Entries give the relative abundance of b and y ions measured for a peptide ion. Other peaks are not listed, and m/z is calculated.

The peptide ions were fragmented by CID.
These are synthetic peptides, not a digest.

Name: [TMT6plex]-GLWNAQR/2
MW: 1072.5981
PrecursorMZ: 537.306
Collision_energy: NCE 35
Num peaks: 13
175.12 36 y1+
287.19 28 b1+
303.18 7 y2+
374.21 11 y3+
394.21 2 y6++
400.28 77 b2+
488.26 14 y4+
586.36 53 b3+
674.34 43 y5+
700.40 100 b4+
771.44 83 b5+
787.42 16 y6+
899.49 91 b6+

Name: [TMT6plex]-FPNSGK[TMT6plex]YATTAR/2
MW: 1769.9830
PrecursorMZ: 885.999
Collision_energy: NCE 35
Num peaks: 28
347.20 1 y3+
377.24 37 b1+
448.25 3 y4+
519.29 4 y5+
520.31 2 y7++
545.33 1 b6++
588.33 6 b3+
592.34 6 y9++
626.86 3 b7++
662.38 5 b8++
675.37 6 b4+
682.35 8 y6+
697.88 84 y11++
712.90 5 b9++
732.39 3 b5+
763.42 6 b10++
798.94 17 b11++
1039.61 3 y7+
1089.65 4 b6+
1096.63 6 y8+
1183.66 5 y9+
1252.71 6 b7+
1297.71 4 y10+
1323.75 5 b8+
1394.76 100 y11+
1424.79 2 b9+
1525.84 2 b10+
1596.88 17 b11+

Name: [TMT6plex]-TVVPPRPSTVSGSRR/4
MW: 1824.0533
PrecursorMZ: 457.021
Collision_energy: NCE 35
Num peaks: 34
175.12 21 y1+
188.11 2 y5+++
209.63 2 y3++
238.14 6 y4++
281.66 18 y5++
283.82 2 y8+++
316.17 5 y9+++
331.22 12 y2+
368.21 3 y10+++
381.71 3 y7++
400.56 6 y11+++
418.25 12 y3+
425.23 9 y8++
430.29 79 b2+
432.91 32 y12+++
440.28 77 b6++
465.93 8 y13+++
473.76 74 y9++
475.27 18 y4+
488.81 3 b7++
498.95 9 y14+++
529.35 70 b3+
532.33 17 b8++
551.81 70 y10++
562.31 21 y5+
582.85 100 b9++
600.33 9 y11++
626.41 3 b4+
632.38 39 b10++
648.86 50 y12++
675.90 6 b11++
698.39 12 y13++
704.41 5 b12++
747.93 15 y14++

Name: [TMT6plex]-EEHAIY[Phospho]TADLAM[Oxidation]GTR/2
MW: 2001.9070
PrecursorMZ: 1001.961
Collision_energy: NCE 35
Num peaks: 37
333.19 5 y3+
359.21 16 b1+
480.22 3 y4+
488.26 32 b2+
551.26 7 y5+
577.26 1 b7++
597.75 8 y10++
625.31 26 b3+
664.34 70 y6+
670.29 5 b9++
689.81 1 y12++
696.35 38 b4+
726.83 2 b10++
758.34 2 y13++
762.35 5 b11++
779.37 8 y7+
809.44 32 b5+
822.86 2 y14++
835.87 2 b12++
850.41 5 y8+
864.38 2 b13++
914.90 4 b14++
951.46 16 y9+
1052.47 11 b6+
1153.51 3 b7+
1194.49 19 y10+
1224.55 8 b8+
1307.57 17 y11+
1339.58 100 b9+
1378.61 21 y12+
1452.66 16 b10+
1515.67 21 y13+
1523.70 11 b11+
1644.71 3 y14+
1670.73 3 b12+
1727.75 2 b13+
1828.80 2 b14+

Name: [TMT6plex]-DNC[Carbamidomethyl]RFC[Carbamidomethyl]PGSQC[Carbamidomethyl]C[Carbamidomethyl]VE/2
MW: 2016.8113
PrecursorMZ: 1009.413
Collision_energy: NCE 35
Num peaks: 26
345.20 12 b1+
459.24 3 b2+
567.19 3 y4+
618.78 3 b8++
619.27 4 b3+
662.29 4 b9++
695.25 1 y5+
726.32 13 b10++
775.37 10 b4+
782.28 1 y6+
806.34 15 b11++
837.32 4 y13++
886.35 70 b12++
922.44 55 b5+
936.35 100 y8+
1082.47 20 b6+
1096.39 7 y9+
1179.52 3 b7+
1236.55 6 b8+
1243.45 1 y10+
1323.58 4 b9+
1399.56 4 y11+
1451.64 7 b10+
1559.59 3 y12+
1611.67 1 b11+
1673.63 22 y13+

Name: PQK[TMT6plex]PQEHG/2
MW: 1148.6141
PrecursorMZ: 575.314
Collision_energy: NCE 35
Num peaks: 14
213.10 11 y2+
226.12 3 b2+
340.72 1 b4++
342.14 3 y3+
404.75 1 b5++
462.76 21 y6++
469.27 11 b6++
470.20 5 y4+
526.79 14 y7++
537.80 100 b7++
583.38 25 b3+
808.49 8 b5+
924.51 7 y6+
937.53 19 b6+

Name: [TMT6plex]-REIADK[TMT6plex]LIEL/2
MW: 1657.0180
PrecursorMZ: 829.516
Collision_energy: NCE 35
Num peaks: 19
386.27 6 b1+
480.30 1 y6++
487.31 2 y4+
515.31 4 b2+
515.82 2 y7++
572.36 1 y8++
586.36 20 b6++
628.40 14 b3+
642.91 49 b7++
699.44 74 b4+
763.97 70 b9++
814.46 100 b5+
844.57 81 y5+
959.60 6 y6+
1030.63 4 y7+
1143.72 6 y8+
1171.72 1 b6+
1272.76 7 y9+
1284.80 1 b7+

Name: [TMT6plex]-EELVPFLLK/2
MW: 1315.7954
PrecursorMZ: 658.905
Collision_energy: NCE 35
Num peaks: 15
260.20 8 y2+
358.74 15 y6++
359.21 31 b1+
373.28 5 y3+
415.28 54 y7++
488.26 8 b2+
601.34 23 b3+
617.40 26 y5+
700.41 100 b4+
716.47 8 y6+
829.55 10 y7+
944.53 41 b6+
958.60 3 y8+
1057.61 31 b7+
1170.70 15 b8+

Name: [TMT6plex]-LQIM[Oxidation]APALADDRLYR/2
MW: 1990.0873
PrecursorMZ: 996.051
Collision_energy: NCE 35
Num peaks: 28
343.25 11 b1+
451.27 27 y3+
471.31 18 b2+
546.79 9 y9++
584.40 18 b3+
607.37 80 y4+
704.36 46 y12++
722.39 86 y5+
731.43 11 b4+
760.90 4 y13++
770.92 4 b12++
802.47 23 b5+
824.93 7 y14++
837.42 7 y6+
899.52 4 b6+
908.46 23 y7+
909.00 18 b14++
970.56 9 b7+
1021.54 3 y8+
1083.64 7 b8+
1154.68 11 b9+
1189.63 14 y10+
1260.67 5 y11+
1269.71 100 b10+
1384.73 53 b11+
1407.70 3 y12+
1540.84 4 b12+
1816.98 11 b14+

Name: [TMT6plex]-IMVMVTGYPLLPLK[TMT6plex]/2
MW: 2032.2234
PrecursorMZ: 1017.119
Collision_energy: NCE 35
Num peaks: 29
343.25 11 b1+
376.28 30 y1+
474.29 15 b2+
489.36 5 y2+
573.36 22 b3+
586.41 85 y3+
699.50 17 y4+
704.40 40 b4+
730.94 2 y11++
780.48 2 y12++
803.47 42 b5+
812.58 6 y5+
846.00 2 y13++
904.52 35 b6+
909.63 100 y6+
961.54 38 b7+
1072.70 21 y7+
1124.60 91 b8+
1129.72 33 y8+
1221.66 2 b9+
1230.77 34 y9+
1329.83 15 y10+
1334.74 16 b10+
1447.83 27 b11+
1460.87 15 y11+
1544.88 2 b12+
1559.94 5 y12+
1657.96 7 b13+
1690.98 5 y13+

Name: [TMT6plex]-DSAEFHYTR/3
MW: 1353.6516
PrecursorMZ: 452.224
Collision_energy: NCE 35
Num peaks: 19
175.12 28 y1+
276.17 15 y2+
288.65 55 y4++
345.20 15 b1+
362.18 62 y5++
426.70 13 y6++
432.23 29 b2+
439.23 100 y3+
458.72 12 b6++
462.22 2 y7++
503.27 19 b3+
505.74 12 y8++
540.25 7 b7++
576.29 46 y4+
590.78 21 b8++
632.31 82 b4+
723.36 9 y5+
779.38 36 b5+
852.40 2 y6+

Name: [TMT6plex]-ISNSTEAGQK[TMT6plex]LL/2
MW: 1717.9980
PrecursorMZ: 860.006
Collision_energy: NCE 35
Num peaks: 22
343.25 15 b1+
430.29 8 b2+
544.33 9 b3+
544.83 2 y8++
588.35 2 y9++
602.44 13 y3+
631.36 9 b4+
688.88 4 y11++
730.50 6 y4+
732.41 14 b5+
737.92 100 b10++
787.52 24 y5+
794.46 62 b11++
861.45 5 b6+
932.49 14 b7+
987.60 11 y7+
989.51 7 b8+
1088.65 12 y8+
1117.57 12 b9+
1175.68 12 y9+
1289.73 9 y10+
1376.76 31 y11+